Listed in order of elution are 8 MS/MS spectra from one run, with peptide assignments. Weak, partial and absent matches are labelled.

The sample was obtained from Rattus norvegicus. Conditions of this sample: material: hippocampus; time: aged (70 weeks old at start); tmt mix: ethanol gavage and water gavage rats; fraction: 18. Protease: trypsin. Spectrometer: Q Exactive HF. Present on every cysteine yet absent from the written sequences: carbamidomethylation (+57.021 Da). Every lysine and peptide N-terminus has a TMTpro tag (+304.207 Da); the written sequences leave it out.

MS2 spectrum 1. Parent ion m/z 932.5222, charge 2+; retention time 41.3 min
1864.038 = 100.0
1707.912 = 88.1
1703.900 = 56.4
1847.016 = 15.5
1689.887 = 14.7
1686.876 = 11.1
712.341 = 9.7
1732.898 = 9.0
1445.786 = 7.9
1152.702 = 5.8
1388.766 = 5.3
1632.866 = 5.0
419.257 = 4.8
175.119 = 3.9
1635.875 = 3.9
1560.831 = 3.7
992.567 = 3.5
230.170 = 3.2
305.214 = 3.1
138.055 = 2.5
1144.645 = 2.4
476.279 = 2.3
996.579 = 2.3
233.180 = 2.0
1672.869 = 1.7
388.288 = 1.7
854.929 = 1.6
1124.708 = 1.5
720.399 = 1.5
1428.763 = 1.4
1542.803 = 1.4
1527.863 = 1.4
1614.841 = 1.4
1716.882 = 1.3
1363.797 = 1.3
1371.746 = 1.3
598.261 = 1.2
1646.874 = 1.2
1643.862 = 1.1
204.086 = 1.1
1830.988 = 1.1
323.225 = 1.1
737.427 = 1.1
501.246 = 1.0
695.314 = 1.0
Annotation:
- y1 +R, 175.119
- y3 +YY, 501.246
- y5 +PN, 712.341
- y6 +K, 1144.645
- y8 +PF, 1388.766
- y9 +G, 1445.786
- b1 +N, 419.257
- b2 +G, 476.279
- b4 +PF, 720.399
- b5 +K, 1152.702
- b7 +PN, 1363.797
- y4-NH3, 598.261
- y5-NH3, 695.314
- y8-NH3, 1371.746
- y9-NH3, 1428.763
- a5, 1124.708
- precursor, 1864.038
- cleaved tag, 305.214
Match: NGPFKPNYYR
Estimated confidence: 90%
Competing matches: none
Intensity explained: 39% | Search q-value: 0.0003 | Order not shown by the fragments: P3-F4, P6-N7

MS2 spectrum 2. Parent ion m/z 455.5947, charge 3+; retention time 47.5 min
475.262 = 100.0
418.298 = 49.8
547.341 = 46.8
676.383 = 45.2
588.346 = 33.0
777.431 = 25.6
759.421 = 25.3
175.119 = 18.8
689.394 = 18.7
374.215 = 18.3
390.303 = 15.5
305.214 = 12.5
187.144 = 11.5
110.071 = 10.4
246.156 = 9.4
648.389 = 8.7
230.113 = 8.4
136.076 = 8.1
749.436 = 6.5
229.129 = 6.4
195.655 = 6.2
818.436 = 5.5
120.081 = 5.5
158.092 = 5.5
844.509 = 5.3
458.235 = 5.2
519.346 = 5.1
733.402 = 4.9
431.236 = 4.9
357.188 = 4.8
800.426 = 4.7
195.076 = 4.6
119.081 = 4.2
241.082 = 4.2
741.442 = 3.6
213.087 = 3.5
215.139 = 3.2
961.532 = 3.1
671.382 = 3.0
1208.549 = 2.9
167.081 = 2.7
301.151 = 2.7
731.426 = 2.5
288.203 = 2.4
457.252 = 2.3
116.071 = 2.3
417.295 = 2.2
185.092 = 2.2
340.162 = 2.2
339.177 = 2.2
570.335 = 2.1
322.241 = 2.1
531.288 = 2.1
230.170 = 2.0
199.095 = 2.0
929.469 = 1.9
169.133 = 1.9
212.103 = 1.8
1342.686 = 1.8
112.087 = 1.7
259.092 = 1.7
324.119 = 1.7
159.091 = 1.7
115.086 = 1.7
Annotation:
- y1 +R, 175.119
- y2 +A, 246.156
- y3 +Q, 374.215
- y4 +T, 475.262
- y5 +I, 588.346
- y6 +T, 689.394
- y7 +E, 818.436
- b1 +I, 418.298
- b2 +E, 547.341
- b3 +E, 676.383
- b4 +T, 777.431
- y1-NH3, 158.092
- y2-NH3, 229.129
- y3-NH3, 357.188
- y4-H2O, 457.252
- y4-NH3, 458.235
- y5-H2O, 570.335
- y6-H2O, 671.382
- y7-H2O, 800.426
- y8-H2O, 929.469
- b4-H2O, 759.421
- a1, 390.303
- a2, 519.346
- a3, 648.389
- a4, 749.436
- int TI-CO, 187.144
- int TQ-H2O, 212.103
- int TI, 215.139
- int TQ, 230.113
- int EE-H2O, 241.082
- int EE, 259.092
- int TQA, 301.151
- R-NH3 immonium, 112.087
- cleaved tag, 305.214
Match: IEETITQAR
Estimated confidence: 99%
Competing matches: none
Intensity explained: 83% | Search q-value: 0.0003 | From protein: Voltage-dependent calcium channel subunit alpha-2/delta-1 (Cacna2d1, P54290) | Organism: Rattus norvegicus | Order not shown by the fragments: none

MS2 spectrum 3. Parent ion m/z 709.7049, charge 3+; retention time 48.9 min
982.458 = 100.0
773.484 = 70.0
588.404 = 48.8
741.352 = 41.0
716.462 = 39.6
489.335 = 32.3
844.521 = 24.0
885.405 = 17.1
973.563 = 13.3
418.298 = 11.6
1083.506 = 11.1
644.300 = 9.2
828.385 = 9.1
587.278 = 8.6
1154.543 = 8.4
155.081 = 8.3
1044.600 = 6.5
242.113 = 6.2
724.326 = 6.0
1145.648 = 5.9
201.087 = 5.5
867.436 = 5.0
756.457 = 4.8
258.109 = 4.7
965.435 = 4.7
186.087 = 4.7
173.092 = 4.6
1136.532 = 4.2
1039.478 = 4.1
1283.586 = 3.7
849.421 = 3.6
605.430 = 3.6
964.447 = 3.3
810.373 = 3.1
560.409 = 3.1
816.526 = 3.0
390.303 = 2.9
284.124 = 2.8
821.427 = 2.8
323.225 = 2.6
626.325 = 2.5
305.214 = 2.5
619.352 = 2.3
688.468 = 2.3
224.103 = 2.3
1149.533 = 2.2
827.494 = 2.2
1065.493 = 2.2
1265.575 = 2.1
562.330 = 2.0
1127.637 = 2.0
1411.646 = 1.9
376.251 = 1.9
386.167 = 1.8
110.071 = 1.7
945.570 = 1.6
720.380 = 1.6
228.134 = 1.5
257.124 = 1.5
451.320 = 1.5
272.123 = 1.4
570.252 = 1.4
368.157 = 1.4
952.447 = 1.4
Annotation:
- y5, 587.278
- y6 +G, 644.300
- y7 +P, 741.352
- y8 +S, 828.385
- y9 +G, 885.405
- y10 +P, 982.458
- y11 +T, 1083.506
- y12 +A, 1154.543
- y13 +E, 1283.586
- y15 +GA, 1411.646
- b1 +I, 418.298
- b2 +A, 489.335
- b3 +V, 588.404
- b4 +Q, 716.462
- b5 +G, 773.484
- b6 +A, 844.521
- b7 +E, 973.563
- b8 +A, 1044.600
- b9 +T, 1145.648
- y5-NH3, 570.252
- y7-NH3, 724.326
- y8-H2O, 810.373
- y10-H2O, 964.447
- y10-NH3, 965.435
- y11-H2O, 1065.493
- y12-H2O, 1136.532
- y13-H2O, 1265.575
- b5-NH3, 756.457
- b6-NH3, 827.494
- b9-H2O, 1127.637
- a1, 390.303
- a3, 560.409
- a4, 688.468
- a6, 816.526
- a7, 945.570
- int PG, 155.081
- int AT, 173.092
- int QG, 186.087
- int AE, 201.087
- int PGS-H2O, 224.103
- int VQ, 228.134
- int PGS, 242.113
- int QGA, 257.124
- int GAE, 258.109
- int AEA, 272.123
- int QGAE, 386.167
- cleaved tag, 305.214
Match: IAVQGAEATPGSPGPARED
Estimated confidence: 99%
Competing matches: none
Intensity explained: 93% | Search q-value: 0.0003 | From protein: non-specific serine/threonine protein kinase (Mast3, A0A8I6A5R8) | Organism: Rattus norvegicus | Order not shown by the fragments: P15-D19

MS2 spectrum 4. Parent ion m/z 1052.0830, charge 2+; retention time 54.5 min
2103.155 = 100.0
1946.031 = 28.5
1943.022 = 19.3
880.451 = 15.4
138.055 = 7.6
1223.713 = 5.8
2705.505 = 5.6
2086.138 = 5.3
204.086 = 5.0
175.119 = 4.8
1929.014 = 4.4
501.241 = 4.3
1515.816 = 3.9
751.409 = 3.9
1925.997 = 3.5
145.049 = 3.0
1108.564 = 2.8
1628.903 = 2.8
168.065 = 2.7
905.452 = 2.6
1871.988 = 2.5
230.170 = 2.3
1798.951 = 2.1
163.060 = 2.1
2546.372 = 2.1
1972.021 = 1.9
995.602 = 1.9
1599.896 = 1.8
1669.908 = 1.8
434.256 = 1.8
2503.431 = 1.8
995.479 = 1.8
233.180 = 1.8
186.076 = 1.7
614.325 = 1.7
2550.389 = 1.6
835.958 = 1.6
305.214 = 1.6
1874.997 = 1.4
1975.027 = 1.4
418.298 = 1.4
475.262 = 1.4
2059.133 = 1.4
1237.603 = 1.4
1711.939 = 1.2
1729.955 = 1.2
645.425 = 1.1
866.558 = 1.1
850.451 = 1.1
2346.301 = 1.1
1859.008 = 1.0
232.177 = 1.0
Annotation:
- y1 +R, 175.119
- y4 +TQA, 475.262
- y6 +YI, 751.409
- y7 +E, 880.451
- y8 +D, 995.479
- y9 +I, 1108.564
- y10 +E, 1237.603
- y11 +K, 1669.908
- b1 +E, 434.256
- b2 +K, 866.558
- b3 +E, 995.602
- b5 +ID, 1223.713
- b7 +EY, 1515.816
- b8 +I, 1628.903
- b9 +T, 1729.955
- b9-H2O, 1711.939
- precursor, 2103.155
- cleaved tag, 305.214
Match: EKEIDEYITQAR
Estimated confidence: 99%
Competing matches: none
Intensity explained: 55% | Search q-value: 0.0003 | From protein: Receptor expression-enhancing protein (Reep2, A0A0G2K1L5) | Organism: Rattus norvegicus | Order not shown by the fragments: Q10-A11

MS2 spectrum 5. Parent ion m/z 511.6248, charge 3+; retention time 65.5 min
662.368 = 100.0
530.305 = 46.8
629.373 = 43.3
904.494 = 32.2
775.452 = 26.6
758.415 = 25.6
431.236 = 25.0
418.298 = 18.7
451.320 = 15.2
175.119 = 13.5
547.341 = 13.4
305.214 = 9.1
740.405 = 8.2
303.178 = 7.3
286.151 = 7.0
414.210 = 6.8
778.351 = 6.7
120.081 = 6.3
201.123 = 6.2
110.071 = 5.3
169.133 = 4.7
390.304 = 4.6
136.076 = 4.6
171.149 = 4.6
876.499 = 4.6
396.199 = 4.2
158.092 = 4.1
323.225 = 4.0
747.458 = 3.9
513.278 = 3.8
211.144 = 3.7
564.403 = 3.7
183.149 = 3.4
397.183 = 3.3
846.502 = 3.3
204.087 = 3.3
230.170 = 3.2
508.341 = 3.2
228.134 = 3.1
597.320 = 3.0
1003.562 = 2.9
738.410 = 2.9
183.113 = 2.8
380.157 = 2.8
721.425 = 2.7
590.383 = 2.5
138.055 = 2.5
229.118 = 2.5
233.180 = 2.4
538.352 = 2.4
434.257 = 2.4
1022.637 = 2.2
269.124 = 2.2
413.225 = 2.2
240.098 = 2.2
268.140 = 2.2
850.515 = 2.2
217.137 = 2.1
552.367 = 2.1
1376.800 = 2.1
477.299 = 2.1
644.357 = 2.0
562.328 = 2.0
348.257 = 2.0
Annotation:
- y1 +R, 175.119
- y2 +Q, 303.178
- y3 +Q, 431.236
- y4 +V, 530.305
- y5 +V, 629.373
- y6 +E, 758.415
- b1 +L, 418.298
- b2 +E, 547.341
- b3 +D, 662.368
- b4 +L, 775.452
- b5 +E, 904.494
- b6 +V, 1003.562
- y1-NH3, 158.092
- y2-NH3, 286.151
- y3-H2O, 413.225
- y3-NH3, 414.210
- y4-NH3, 513.278
- y6-H2O, 740.405
- b3-H2O, 644.357
- a1, 390.304
- a4, 747.458
- a5, 876.499
- int DL-CO, 201.123
- int VQ, 228.134
- int DL, 229.118
- cleaved tag, 305.214
Match: LEDLEVVQQR
Estimated confidence: 99%
Competing matches: none
Intensity explained: 76% | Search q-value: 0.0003 | From protein: Spectrin beta chain, non-erythrocytic 2 (Sptbn2, Q9QWN8) | Organism: Rattus norvegicus | Order not shown by the fragments: none

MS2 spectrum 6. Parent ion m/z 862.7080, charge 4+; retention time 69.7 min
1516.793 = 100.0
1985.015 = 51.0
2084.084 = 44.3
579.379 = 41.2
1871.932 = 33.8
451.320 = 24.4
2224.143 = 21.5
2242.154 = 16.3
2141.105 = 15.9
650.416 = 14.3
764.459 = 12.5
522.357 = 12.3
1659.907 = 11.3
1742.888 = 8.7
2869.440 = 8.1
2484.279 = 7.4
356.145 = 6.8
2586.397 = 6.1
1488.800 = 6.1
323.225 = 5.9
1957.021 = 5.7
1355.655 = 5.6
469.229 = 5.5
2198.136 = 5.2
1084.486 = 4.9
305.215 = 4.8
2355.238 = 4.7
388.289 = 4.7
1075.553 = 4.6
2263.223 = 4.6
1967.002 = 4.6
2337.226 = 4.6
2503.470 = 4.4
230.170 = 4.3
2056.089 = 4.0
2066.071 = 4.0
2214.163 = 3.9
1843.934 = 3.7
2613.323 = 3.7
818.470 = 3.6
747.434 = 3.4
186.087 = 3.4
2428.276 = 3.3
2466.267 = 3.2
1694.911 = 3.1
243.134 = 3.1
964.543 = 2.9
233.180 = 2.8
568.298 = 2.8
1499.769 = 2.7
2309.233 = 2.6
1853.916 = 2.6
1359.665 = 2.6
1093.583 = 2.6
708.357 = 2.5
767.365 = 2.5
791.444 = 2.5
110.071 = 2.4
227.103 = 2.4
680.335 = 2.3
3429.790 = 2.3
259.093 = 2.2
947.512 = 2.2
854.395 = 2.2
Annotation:
- y1 +K, 451.320
- y2 +A, 522.357
- y3 +G, 579.379
- y4 +A, 650.416
- y5 +N, 764.459
- y7 +EA, 964.543
- y8 +E, 1093.583
- b3 +NTC, 680.335
- b4 +S, 767.365
- b5 +S, 854.395
- b7 +TE, 1084.486
- b8 +K, 1516.793
- b10 +PE, 1742.888
- b11 +E, 1871.932
- b12 +L, 1985.015
- b13 +V, 2084.084
- b14 +G, 2141.105
- b15 +T, 2242.154
- b16 +L, 2355.238
- b17 +E, 2484.279
- b18 +E, 2613.323
- b21 +ANA, 2869.440
- y5-NH3, 747.434
- y6-NH3, 818.470
- y7-NH3, 947.512
- b8-NH3, 1499.769
- b11-H2O, 1853.916
- b12-H2O, 1967.002
- b13-H2O, 2066.071
- b15-H2O, 2224.143
- b16-H2O, 2337.226
- b17-H2O, 2466.267
- a8, 1488.800
- a11, 1843.934
- a12, 1957.021
- a13, 2056.089
- a15, 2214.163
- int AN, 186.087
- int PE, 227.103
- int EL, 243.134
- int EE, 259.093
- int PEE, 356.145
- int PEEL, 469.229
- int PEELV, 568.298
- cleaved tag, 305.215
Match: NTCSSTEKPEELVGTLEEANAGAK
Estimated confidence: 99%
Competing matches: none
Intensity explained: 87% | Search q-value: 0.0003 | From protein: RCSD domain containing 1 (Rcsd1, A0A8I5YCC4) | Organism: Rattus norvegicus | Order not shown by the fragments: N1-C3, T6-E7, P9-E10

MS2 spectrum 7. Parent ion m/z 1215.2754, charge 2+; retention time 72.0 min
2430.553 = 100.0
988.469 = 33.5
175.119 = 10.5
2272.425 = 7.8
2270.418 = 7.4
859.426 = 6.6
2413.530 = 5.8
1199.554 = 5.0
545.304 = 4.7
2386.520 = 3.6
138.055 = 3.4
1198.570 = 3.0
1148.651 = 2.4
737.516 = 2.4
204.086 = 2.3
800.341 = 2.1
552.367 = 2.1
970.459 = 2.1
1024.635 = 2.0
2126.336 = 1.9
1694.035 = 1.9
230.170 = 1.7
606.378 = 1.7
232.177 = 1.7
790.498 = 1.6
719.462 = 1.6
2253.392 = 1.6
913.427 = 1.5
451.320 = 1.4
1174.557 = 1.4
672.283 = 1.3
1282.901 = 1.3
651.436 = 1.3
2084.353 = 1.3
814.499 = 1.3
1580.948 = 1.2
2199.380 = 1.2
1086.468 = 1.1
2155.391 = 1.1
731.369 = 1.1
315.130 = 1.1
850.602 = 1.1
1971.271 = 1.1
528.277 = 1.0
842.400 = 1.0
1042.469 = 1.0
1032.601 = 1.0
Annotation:
- y1 +R, 175.119
- b1 +K, 737.516
- b2 +L, 850.602
- b3 +K, 1282.901
Match: KLKGAILTTMLATR
Estimated confidence: 90%
Competing matches: none
Intensity explained: 6% | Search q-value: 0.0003 | Order not shown by the fragments: G4-T13

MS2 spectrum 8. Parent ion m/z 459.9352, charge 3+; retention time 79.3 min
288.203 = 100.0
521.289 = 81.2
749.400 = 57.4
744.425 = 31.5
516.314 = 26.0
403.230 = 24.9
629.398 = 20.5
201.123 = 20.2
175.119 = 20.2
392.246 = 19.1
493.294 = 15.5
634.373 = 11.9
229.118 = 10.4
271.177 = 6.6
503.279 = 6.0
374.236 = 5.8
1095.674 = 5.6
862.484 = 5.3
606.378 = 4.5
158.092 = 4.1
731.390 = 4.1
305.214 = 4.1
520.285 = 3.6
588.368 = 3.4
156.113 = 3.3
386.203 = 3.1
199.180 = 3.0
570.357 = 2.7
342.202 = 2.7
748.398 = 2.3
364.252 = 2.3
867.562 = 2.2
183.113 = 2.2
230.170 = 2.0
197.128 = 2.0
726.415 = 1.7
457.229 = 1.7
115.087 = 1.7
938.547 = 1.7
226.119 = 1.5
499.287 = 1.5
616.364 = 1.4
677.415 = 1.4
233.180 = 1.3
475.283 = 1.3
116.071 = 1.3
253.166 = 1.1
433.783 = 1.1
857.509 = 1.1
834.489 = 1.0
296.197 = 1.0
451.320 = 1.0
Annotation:
- y1 +R, 175.119
- y2 +I, 288.203
- y3 +D, 403.230
- y4 +L, 516.314
- y5 +L, 629.398
- y6 +D, 744.425
- y7 +I, 857.509
- b1 +S, 392.246
- b2 +E, 521.289
- b3 +I, 634.373
- b4 +D, 749.400
- b5 +L, 862.484
- y1-NH3, 158.092
- y2-NH3, 271.177
- y3-NH3, 386.203
- y4-NH3, 499.287
- y6-H2O, 726.415
- b2-H2O, 503.279
- b3-H2O, 616.364
- b4-H2O, 731.390
- a1, 364.252
- a2, 493.294
- a3, 606.378
- a5, 834.489
- int ID-CO, 201.123
- int ID, 229.118
- int IDL, 342.202
- int DLLD, 457.229
- cleaved tag, 305.214
Match: SEIDLLDIR
Estimated confidence: 50%
Competing matches: SELDLLDIR [50%]
The I/L forms fit the peaks equally well.